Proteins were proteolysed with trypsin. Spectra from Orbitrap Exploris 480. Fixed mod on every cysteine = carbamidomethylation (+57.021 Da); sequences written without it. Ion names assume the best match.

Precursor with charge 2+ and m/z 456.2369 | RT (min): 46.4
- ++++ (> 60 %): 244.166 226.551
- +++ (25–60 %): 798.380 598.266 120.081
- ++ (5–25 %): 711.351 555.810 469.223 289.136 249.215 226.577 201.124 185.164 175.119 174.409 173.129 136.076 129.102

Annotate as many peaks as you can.
175.119 -> y1; 469.223 -> y3; 598.266 -> y4; 711.351 -> y5; 798.380 -> y6; 201.124 -> b2; 289.136 -> y2-NH3; 173.129 -> a2; 136.076 -> immonium Y

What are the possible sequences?
1. LSIEYMR | 0.99

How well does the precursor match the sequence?
Referenced to the computed m/z of 456.2364, the error is +1.1 ppm.